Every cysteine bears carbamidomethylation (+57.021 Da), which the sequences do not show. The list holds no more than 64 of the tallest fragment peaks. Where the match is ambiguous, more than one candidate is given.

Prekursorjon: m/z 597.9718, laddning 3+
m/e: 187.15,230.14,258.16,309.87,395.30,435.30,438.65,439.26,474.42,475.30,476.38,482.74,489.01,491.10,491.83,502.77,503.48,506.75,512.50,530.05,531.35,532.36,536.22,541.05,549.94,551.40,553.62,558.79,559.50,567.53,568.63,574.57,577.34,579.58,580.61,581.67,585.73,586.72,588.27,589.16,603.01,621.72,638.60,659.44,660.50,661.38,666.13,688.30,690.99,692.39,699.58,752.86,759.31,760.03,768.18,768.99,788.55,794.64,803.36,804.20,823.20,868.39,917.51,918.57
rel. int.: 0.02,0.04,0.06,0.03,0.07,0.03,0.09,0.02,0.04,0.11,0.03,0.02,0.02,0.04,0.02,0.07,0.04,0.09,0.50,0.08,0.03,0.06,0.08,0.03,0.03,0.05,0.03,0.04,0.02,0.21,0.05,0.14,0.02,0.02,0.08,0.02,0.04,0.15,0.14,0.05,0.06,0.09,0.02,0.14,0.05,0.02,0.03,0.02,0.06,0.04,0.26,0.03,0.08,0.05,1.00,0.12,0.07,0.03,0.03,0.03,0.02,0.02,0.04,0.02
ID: AWHRPINEEAINRW, very strong, 99%
Mods: none | Molecular formula: C81H118N26O21 | Monoisotopic mass: 1790.8965 Da | Mass error: -1.6 ppm | Bond coverage: 9 of 13 | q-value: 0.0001 | From protein: Uncharacterized protein (Tb07.22O10.790, Q57XL2) | Residues: 281-294 | Neutral mass: 1790.894 Da
Annotated peaks: 187.15 y1-18, 230.14 a2, 258.16 b2, 395.30 b3, 438.65 b7^2+, 475.30 y3, 476.38 y3 iso1, 502.77 b8^2+, 512.50 y12^3+, 551.40 b4, 567.53 b9^2+, 574.57 y13^3+, 588.27 y4, 589.16 y4 iso1, 621.72 y10^2+, 659.44 y5, 660.50 y5 iso1, 699.58 y11^2+, 768.18 y12^2+, 788.55 y6, 917.51 y7, 918.57 y7 iso1

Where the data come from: The origin of the sample is Trypanosoma brucei brucei TREU927. Sample details: strain: TREU927; material: affinity-purified mitoribosomal small subunit assembly intermediate. Peptides were produced with trypsin as the protease. The data come from LTQ Orbitrap Elite. The fragment scans are low resolution (about ±0.5 m/z).